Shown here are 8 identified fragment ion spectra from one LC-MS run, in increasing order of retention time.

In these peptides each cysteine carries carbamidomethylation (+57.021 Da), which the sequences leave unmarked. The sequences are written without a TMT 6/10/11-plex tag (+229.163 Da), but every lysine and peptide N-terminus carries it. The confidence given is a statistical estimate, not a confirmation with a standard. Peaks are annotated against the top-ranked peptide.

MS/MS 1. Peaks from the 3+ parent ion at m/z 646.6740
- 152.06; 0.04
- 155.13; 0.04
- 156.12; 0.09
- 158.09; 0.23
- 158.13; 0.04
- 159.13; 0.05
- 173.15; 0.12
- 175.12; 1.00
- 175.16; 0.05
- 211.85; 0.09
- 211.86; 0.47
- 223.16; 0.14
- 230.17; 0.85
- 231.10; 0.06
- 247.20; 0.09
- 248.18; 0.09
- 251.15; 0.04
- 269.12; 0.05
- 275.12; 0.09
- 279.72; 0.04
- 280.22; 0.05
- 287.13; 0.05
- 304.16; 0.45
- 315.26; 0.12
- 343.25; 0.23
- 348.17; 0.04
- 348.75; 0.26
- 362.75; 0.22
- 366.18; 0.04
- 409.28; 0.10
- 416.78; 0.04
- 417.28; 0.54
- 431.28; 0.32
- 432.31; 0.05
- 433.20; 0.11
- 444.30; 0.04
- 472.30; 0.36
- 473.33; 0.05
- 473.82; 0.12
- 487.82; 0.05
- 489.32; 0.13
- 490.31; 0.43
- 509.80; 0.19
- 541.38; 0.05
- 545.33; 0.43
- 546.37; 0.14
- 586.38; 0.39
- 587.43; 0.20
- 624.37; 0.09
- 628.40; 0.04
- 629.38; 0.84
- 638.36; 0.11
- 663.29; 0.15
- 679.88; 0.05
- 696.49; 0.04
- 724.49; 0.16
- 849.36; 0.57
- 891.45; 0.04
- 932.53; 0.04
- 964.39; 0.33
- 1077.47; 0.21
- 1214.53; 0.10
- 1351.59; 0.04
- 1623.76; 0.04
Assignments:
175.12,y1 +R
304.16,y2 +E
433.20,y3 +E
663.29,y5 +TE
849.36,y7 +GE
964.39,y8 +D
1077.47,y9 +L
1214.53,y10 +H
1351.59,y11 +H
587.43,b1 +K
724.49,b2 +H
362.75,b2++
431.28,b3++ +H
487.82,b4++ +L
545.33,b5++ +D
638.36,b7++ +GE
158.09,y1-NH3
287.13,y2-NH3
679.88,b8-H2O++
696.49,a2
223.16,internal-HL-CO
231.10,internal-ET
251.15,internal-HL
275.12,internal-HH
366.18,internal-HLD
230.17,intact tag
Peptide matches:
  KHHLDGETEEER, confident, 99%
Observed mass: 1937.000 Da

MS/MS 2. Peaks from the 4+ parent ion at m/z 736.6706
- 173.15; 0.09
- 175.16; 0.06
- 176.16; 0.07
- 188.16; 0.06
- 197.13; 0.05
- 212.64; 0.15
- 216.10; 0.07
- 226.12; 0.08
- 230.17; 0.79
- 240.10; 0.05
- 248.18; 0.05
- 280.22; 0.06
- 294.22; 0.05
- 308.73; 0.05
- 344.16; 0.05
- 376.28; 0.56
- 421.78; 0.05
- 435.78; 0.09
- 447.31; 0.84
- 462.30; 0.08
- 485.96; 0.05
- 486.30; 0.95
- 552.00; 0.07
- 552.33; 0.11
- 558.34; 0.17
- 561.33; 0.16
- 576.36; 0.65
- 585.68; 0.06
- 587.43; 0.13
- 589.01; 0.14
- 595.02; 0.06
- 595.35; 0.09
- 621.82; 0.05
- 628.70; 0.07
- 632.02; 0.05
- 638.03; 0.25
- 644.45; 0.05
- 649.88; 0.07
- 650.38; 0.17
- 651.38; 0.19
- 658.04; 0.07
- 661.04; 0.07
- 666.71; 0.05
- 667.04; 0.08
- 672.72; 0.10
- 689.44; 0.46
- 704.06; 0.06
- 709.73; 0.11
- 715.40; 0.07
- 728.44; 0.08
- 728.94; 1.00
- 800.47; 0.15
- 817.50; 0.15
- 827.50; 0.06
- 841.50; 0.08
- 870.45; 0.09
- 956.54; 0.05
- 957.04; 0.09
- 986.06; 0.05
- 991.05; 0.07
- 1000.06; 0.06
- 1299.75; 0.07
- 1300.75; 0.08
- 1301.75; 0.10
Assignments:
376.28,y1 +K
447.31,y2 +A
576.36,y3 +E
689.44,y4 +L
817.50,y5 +Q
587.43,b1 +K
294.22,b1++
644.45,b2 +G
435.78,b4++ +PE
728.94,b7++ +NKD
486.30,b7+++
841.50,b9++ +PQ
561.33,b9+++
595.02,b10+++ +T
956.54,b11++ +E
638.03,b11+++
1000.06,b12++ +S
667.04,b12+++
709.73,b13+++ +Q
558.34,y3-H2O
800.47,y5-NH3
991.05,b12-H2O++
216.10,internal-SQ
226.12,internal-PQ
344.16,internal-SQQ
230.17,intact tag
595.35,b10+++ isotope
957.04,b11++ isotope
Peptide matches:
  KGPENKDPQTESQQLEAK, confident, 99%
Observed mass: 2942.653 Da

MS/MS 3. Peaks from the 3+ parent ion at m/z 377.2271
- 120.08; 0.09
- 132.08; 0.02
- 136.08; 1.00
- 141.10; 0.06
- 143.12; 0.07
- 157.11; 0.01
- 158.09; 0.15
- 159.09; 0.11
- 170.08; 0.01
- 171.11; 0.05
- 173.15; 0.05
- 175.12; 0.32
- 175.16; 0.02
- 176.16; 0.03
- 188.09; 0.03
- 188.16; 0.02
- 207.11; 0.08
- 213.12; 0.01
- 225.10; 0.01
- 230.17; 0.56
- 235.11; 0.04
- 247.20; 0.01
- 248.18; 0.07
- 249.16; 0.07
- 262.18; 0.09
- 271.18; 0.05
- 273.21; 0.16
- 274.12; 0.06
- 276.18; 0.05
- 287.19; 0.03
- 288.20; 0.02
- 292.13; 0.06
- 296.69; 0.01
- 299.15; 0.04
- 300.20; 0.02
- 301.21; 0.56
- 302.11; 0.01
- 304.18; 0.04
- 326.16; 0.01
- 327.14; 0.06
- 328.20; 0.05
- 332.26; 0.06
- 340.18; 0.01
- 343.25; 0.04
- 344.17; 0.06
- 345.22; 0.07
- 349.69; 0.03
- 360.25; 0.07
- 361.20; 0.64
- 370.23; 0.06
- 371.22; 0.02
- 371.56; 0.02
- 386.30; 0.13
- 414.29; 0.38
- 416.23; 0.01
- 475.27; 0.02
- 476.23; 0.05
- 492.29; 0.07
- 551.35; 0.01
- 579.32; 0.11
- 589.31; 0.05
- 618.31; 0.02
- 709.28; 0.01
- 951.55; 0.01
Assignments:
175.12,y1 +R
288.20,y2 +I
345.22,y3 +G
492.29,y4 +F
579.32,y5 +S
301.21,b1 +A
414.29,b2 +L
551.35,b3 +H
276.18,b3++
157.11,y1-H2O
158.09,y1-NH3
271.18,y2-NH3
328.20,y3-NH3
475.27,y4-NH3
349.69,y6-H2O++
273.21,a1
386.30,a2
371.22,prec-H2O+++
274.12,internal-SFG-H2O
292.13,internal-SFG
120.08,imm. F
230.17,intact tag
371.56,prec-H2O+++ isotope
Peptide matches:
  ALHSFGIR, confident, 99%
Observed mass: 1128.659 Da

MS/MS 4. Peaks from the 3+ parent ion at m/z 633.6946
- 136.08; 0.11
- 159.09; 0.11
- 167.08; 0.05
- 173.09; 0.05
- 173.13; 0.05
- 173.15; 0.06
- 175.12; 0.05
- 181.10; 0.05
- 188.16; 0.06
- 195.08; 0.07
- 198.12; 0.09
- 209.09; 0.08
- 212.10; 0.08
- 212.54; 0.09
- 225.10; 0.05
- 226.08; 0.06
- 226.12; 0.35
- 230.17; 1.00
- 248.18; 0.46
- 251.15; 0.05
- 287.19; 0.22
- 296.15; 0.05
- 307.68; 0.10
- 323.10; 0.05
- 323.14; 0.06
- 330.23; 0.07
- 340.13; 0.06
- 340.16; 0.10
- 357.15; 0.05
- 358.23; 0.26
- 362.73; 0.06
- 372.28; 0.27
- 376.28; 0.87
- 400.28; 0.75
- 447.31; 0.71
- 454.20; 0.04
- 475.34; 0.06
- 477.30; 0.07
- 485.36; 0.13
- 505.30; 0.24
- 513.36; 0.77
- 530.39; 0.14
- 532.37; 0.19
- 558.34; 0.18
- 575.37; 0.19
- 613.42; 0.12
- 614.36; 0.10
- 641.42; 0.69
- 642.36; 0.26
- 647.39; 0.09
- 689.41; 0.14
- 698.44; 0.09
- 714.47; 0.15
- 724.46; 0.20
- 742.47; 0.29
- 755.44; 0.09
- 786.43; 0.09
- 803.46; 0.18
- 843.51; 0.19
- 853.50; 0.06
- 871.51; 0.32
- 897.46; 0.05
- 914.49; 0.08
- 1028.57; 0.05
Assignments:
376.28,y1 +K
447.31,y2 +A
575.37,y3 +Q
689.41,y4 +N
803.46,y5 +N
1028.57,y7 +PQ
287.19,b1 +G
400.28,b2 +L
513.36,b3 +L
641.42,b4 +Q
742.47,b5 +T
871.51,b6 +E
558.34,y3-NH3
786.43,y5-NH3
914.49,y6-NH3
724.46,b5-H2O
853.50,b6-H2O
372.28,a2
485.36,a3
613.42,a4
714.47,a5
843.51,a6
198.12,internal-PQ-CO
226.12,internal-PQ
340.16,internal-PQN
357.15,internal-QNN
454.20,internal-PQNN
230.17,intact tag
Peptide matches:
  GLLQTEPQNNQAK, confident, 99%
Observed mass: 1898.062 Da

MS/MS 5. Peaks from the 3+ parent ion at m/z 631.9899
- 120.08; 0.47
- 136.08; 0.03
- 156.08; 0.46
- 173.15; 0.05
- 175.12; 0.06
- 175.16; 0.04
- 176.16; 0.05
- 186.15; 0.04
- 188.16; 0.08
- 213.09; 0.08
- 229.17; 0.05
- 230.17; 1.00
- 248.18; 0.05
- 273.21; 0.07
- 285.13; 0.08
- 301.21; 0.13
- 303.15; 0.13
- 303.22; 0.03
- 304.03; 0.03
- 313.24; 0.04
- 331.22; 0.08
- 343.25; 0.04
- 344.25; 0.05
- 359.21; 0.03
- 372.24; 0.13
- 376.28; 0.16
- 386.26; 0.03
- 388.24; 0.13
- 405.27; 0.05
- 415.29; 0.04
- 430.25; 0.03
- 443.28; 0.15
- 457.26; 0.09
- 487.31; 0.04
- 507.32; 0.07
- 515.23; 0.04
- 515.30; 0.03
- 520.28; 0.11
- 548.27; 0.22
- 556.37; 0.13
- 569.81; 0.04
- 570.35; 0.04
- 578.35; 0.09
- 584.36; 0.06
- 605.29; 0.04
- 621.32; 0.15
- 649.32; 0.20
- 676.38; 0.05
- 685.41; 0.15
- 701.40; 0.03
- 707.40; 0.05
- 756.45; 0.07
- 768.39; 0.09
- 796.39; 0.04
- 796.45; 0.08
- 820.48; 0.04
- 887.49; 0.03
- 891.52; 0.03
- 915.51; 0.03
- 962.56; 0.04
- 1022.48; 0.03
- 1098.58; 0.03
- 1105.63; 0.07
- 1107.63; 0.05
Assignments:
156.08,y1 +H
303.15,y2 +F
515.23,y4 +PD
1098.58,y7 +PEK
331.22,b1 +T
388.24,b2 +G
548.27,b3 +C
649.32,b4 +T
796.39,b5 +F
1022.48,b7 +PE
285.13,y2-H2O
303.22,a1
520.28,a3
621.32,a4
768.39,a5
570.35,internal-KPD
584.36,internal-PEK
796.45,internal-PEKPD
120.08,imm. F
230.17,intact tag
Peptide matches:
  TGCTFPEKPDFH, confident, 99%
Observed mass: 1892.948 Da
Probable second peptide in the scan: AAALEAMK/2 at m/z 631.88, with b2 372.24, y1 376.28, b3 443.28, y2 507.32, b4 556.37, y3 578.35, b5 685.41, y4 707.40, b6 756.45, y5 820.48, b7 887.49, y6 891.52, y7 962.56

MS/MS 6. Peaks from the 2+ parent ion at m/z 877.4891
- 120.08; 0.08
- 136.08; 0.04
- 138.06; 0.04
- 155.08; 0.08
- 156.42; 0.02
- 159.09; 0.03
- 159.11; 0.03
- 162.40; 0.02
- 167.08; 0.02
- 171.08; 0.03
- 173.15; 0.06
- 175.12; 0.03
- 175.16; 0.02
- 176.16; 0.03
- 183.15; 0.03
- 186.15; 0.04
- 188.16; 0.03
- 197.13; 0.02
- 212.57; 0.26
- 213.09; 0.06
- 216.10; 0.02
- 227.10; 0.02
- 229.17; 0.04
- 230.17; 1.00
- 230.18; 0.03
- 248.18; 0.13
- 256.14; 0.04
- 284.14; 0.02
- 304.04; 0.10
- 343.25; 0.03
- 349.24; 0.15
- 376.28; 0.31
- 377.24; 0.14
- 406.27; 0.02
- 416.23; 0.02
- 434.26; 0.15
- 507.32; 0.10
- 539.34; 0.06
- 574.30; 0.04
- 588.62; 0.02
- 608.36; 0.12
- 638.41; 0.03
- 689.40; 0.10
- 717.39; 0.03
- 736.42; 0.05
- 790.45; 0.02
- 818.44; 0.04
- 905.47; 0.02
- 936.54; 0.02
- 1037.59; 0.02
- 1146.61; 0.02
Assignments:
376.28,y1 +K
507.32,y2 +M
608.36,y3 +T
736.42,y4 +Q
936.54,y6 +SL
1037.59,y7 +T
377.24,b1 +F
434.26,b2 +G
717.39,b4 +PW
818.44,b5 +T
905.47,b6 +S
1146.61,b8 +LQ
349.24,a1
406.27,a2
689.40,a4
790.45,a5
120.08,imm. F
159.09,imm. W
230.17,intact tag
Peptide matches:
  FGPWTSLQTMK, confident, 99%
Observed mass: 1752.964 Da

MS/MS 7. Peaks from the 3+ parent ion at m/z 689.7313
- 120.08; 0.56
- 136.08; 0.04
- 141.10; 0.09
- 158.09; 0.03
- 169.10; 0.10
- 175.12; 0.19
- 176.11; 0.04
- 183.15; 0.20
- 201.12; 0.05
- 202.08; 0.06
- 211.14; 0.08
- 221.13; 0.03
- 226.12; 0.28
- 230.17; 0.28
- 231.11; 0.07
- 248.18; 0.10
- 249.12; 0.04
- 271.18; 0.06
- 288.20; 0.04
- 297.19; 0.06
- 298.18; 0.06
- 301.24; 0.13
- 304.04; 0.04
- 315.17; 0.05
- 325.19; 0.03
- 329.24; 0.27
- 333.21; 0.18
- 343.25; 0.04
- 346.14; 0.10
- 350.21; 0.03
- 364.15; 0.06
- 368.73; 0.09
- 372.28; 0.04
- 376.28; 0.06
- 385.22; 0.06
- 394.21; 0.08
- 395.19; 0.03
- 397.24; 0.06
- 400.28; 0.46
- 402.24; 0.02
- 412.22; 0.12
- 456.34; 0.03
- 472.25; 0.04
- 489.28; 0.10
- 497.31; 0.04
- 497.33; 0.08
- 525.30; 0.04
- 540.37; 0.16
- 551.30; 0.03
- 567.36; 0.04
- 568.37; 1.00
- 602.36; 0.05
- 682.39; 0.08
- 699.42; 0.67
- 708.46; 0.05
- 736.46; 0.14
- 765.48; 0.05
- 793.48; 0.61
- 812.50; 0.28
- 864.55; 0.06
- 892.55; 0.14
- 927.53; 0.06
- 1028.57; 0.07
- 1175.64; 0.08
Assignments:
175.12,y1 +R
288.20,y2 +I
402.24,y3 +N
489.28,y4 +S
602.36,y5 +I
699.42,y6 +P
350.21,y6++
812.50,y7 +I
927.53,y8 +D
1028.57,y9 +T
1175.64,y10 +F
329.24,b1 +V
400.28,b2 +A
497.33,b3 +P
568.37,b4 +A
736.46,b6 +PA
793.48,b7 +G
892.55,b8 +V
158.09,y1-NH3
271.18,y2-NH3
385.22,y3-NH3
472.25,y4-NH3
682.39,y6-NH3
301.24,a1
372.28,a2
540.37,a4
708.46,a6
765.48,a7
864.55,a8
141.10,internal-AP-CO
169.10,internal-AP
183.15,internal-IP-CO
201.12,internal-IS
202.08,internal-SN
211.14,internal-IP
221.13,internal-FT-CO
226.12,internal-PAG
231.11,internal-FT-H2O
249.12,internal-FT
298.18,internal-PIS
315.17,internal-ISN
325.19,internal-PAGV
346.14,internal-FTD-H2O
364.15,internal-FTD
394.21,internal-PAPAG
412.22,internal-PISN
525.30,internal-PISNI
120.08,imm. F
230.17,intact tag
Peptide matches:
  VAPAPAGVFTDIPISNIR, confident, 99%
Observed mass: 2066.172 Da

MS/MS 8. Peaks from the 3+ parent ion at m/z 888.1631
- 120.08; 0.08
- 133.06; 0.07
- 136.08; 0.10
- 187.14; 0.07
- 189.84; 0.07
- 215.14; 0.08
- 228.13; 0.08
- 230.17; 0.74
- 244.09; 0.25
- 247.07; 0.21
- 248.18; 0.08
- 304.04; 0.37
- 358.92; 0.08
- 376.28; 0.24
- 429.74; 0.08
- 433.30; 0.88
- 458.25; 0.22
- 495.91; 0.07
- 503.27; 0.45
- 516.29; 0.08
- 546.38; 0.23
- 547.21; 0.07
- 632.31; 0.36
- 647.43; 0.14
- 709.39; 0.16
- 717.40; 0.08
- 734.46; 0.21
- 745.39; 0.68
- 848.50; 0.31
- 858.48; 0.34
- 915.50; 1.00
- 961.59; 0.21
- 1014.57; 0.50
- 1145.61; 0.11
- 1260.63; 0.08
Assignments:
376.28,y1 +K
433.30,y2 +G
546.38,y3 +L
647.43,y4 +T
734.46,y5 +S
848.50,y6 +N
961.59,y7 +I
503.27,b3 +GTD
632.31,b4 +E
745.39,b5 +L
858.48,b6 +L
915.50,b7 +G
1014.57,b8 +V
1145.61,b9 +M
1260.63,b10 +D
717.40,a5
187.14,internal-TI-CO
215.14,internal-TI
228.13,internal-QV
244.09,internal-DQ
247.07,internal-MD
230.17,intact tag
Peptide matches:
  GTDELLGVMDQVTIINSTLGK, confident, 99%
Observed mass: 2661.467 Da

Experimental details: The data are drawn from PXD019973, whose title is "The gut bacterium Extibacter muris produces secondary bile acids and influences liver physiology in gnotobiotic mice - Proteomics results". Organism of origin: Mus musculus. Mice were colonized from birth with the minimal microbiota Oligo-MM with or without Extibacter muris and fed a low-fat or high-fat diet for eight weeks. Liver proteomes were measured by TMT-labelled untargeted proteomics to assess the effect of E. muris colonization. Sample conditions: material: liver. Peptides were generated by digestion with trypsin. Measured on Q Exactive HF.